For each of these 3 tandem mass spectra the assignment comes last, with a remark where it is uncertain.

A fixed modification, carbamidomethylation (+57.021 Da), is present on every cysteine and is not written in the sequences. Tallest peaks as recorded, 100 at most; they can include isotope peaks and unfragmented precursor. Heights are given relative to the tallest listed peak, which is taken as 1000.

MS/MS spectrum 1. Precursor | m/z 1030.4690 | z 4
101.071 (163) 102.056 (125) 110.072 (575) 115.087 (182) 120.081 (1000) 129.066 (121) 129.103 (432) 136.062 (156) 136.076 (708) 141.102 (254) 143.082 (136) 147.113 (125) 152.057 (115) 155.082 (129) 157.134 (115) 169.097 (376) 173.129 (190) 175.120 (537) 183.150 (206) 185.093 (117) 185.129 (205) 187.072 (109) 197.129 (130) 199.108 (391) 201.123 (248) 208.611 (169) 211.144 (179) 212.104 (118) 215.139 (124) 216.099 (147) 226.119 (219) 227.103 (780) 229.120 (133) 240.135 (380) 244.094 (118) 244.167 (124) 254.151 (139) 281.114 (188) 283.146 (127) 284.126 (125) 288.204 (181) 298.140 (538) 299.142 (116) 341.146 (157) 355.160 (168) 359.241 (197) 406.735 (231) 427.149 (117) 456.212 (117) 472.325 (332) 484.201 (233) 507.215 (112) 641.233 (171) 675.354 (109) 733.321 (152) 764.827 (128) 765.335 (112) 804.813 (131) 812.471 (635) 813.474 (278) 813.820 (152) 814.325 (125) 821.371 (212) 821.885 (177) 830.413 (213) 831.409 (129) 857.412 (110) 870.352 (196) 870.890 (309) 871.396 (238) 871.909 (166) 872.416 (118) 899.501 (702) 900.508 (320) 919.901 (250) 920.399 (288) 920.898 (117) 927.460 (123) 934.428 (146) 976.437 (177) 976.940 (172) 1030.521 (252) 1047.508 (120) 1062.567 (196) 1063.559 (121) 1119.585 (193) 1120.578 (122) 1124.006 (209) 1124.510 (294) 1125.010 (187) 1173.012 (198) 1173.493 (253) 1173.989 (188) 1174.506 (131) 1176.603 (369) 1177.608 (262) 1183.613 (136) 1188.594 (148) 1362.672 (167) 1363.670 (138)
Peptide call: RGS[Phospho]MEGADLEEFSHLVLYDDIPEAGEGGYSPQDLALR picked at isotope +2
Confidence: 0.95
Intensity explained: 67% | Protein's organism: Neurospora crassa | Neutral mass: 4117.847 Da (M+2 peak) | Residues the ladder does not order: R1-H14, Y18-D20, P22-A24, G25-E26, P31-D33
Peak labels: 120.081 is F immonium, 227.103 is int. PE, 136.076 is Y immonium, 899.501 is y8+, 812.471 is y7+, 110.072 is H immonium, 298.140 is int. PEA, 175.120 is y1+, 199.108 is int. PE-CO, 1176.603 is y11+, 472.325 is y4+, 900.508 is y8+ 13C, 1124.510 is b20-H3PO4++ 13C, 920.399 is b16++ 13C, 813.474 is y7+ 13C, 1177.608 is y11+ 13C, 919.901 is b16++, 201.123 is int. DL-CO, 406.735 is y7++, 226.119 is int. PQ, 830.413 is y16++, 821.371 is b15-H3PO4++, 1124.006 is b20-H3PO4++, 183.150 is int. IP-CO, 185.129 is int. LA, 1173.012 is b20++, 359.241 is y3+, 870.352 is b15++, 1062.567 is y9+, 1119.585 is y10+, 1125.010 is b20-H3PO4++ 13C2, 288.204 is y2+, 211.144 is int. IP, 976.437 is b17++, 821.885 is y16-NH3++, 976.940 is b17++ 13C, 355.160 is int. PEAG, 1362.672 is y13+, 101.071 is Q immonium, 341.146 is int. PQD, 813.820 is b14++, 216.099 is int. QD-CO, 1363.670 is y13+ 13C, 229.120 is int. DL, 804.813 is b14-H2O++, 764.827 is b14-H3PO4++, 814.325 is b14++ 13C, 102.056 is E immonium, 927.460 is b17-H3PO4++, 129.066 is int. GA, 244.094 is int. QD, 920.898 is b16++ 13C2, 185.093 is int. SP, 299.142 is int. PEA 13C, 157.134 is int. LA-CO, 765.335 is b14-H3PO4++ 13C, 507.215 is int. LYDD, 187.072 is int. EG

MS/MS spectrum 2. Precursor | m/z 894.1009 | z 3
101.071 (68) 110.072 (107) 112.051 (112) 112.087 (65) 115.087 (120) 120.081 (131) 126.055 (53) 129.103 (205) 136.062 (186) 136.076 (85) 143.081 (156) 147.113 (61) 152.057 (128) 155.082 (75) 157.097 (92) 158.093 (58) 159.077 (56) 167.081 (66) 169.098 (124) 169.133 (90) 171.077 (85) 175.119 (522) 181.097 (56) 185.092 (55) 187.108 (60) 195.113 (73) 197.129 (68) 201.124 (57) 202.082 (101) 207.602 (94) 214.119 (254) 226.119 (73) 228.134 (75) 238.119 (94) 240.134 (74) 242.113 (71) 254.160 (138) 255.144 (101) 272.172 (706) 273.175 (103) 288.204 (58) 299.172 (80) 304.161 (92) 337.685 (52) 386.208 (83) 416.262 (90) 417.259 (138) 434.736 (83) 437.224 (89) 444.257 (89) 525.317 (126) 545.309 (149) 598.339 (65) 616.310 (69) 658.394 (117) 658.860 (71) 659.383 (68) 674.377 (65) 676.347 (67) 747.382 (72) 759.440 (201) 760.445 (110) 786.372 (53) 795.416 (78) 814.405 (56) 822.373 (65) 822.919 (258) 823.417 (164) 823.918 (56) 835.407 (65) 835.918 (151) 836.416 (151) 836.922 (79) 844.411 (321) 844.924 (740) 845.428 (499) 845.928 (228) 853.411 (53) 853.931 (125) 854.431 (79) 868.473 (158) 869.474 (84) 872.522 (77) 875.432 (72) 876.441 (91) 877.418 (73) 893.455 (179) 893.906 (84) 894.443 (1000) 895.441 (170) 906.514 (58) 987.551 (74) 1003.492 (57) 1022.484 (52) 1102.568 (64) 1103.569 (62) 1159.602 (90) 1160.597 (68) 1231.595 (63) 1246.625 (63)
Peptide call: AAALNVAS[Phospho]ESLGQGVEVQQAGSDGGKR picked at isotope +1
Confidence: 0.45
Other candidates: AAALNVASES[Phospho]LGQGVEVQQAGSDGGKR picked at isotope +1, 0.45
Protein's organism: Neurospora crassa | Neutral mass: 2679.281 Da (M+1 peak)
Peak labels (best match): 175.119 is y1+, 214.119 is b3+, 143.081 is b2+, 417.259 is y4+, 115.087 is a2+, 876.441 is y9+ 13C, 875.432 is y9+, 747.382 is y8+, 616.310 is y12++, 101.071 is Q immonium, 676.347 is y7+, 112.087 is R-NH3 immonium, 1102.568 is y11+, 1231.595 is y12+, 1103.569 is y11+ 13C, 158.093 is y1-NH3+, 1003.492 is y10+

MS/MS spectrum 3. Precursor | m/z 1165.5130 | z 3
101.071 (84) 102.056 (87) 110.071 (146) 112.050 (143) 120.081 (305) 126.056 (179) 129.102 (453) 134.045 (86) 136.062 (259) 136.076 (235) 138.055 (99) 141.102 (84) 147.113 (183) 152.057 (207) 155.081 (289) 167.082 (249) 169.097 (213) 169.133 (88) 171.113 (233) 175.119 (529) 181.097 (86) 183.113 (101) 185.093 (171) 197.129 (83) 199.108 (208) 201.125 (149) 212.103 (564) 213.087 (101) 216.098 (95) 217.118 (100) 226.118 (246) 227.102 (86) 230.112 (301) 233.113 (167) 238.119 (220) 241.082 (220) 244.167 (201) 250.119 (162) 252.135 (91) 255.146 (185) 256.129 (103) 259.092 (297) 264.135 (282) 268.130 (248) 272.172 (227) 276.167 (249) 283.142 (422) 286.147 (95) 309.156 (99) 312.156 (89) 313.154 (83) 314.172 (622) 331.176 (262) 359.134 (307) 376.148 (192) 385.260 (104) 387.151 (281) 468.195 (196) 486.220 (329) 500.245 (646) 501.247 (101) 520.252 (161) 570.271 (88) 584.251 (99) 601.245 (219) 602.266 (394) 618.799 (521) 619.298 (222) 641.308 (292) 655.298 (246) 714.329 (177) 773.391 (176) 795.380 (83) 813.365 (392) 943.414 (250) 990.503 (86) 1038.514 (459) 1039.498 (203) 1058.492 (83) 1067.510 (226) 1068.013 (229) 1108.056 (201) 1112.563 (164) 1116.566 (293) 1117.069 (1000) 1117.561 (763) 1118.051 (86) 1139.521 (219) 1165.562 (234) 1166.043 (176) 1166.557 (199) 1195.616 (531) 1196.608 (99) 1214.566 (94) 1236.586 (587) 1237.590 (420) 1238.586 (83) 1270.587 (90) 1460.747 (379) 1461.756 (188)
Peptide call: SMPST[Phospho]PATTPPGSTIQSMQNYPPVSQSYESSR picked at isotope +1
Confidence: 0.15
Other candidates: S[Phospho]MPSTPATTPPGSTIQSMQNYPPVSQSYESSR picked at isotope +1, 0.15; SMPS[Phospho]TPATTPPGSTIQSMQNYPPVSQSYESSR picked at isotope +1, 0.05
Neutral mass: 3493.517 Da (M+1 peak)
Peak labels (best match): 1236.586 is y11+, 175.119 is y1+, 618.799 is y11++, 1237.590 is y11+ 13C, 331.176 is y3-H2O+, 943.414 is y8+, 136.076 is Y immonium, 619.298 is y11++ 13C, 1139.521 is y10+, 1270.587 is y23++, 570.271 is y10++, 102.056 is E immonium, 101.071 is Q immonium, 1238.586 is y11+ 13C2

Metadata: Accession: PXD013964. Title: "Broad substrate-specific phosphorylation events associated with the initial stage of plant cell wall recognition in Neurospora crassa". Source species: Neurospora crassa. Sample details: strain: FGSC 2489; genotype: wild type; medium: Vogel's salts, pre-grown on 2% sucrose; treatment: D-glucose; dose: 2 mM; time: 2 minute; extract: IMAC phosphopeptide enrichment. enzyme=trypsin. Acquisition was done on Q Exactive.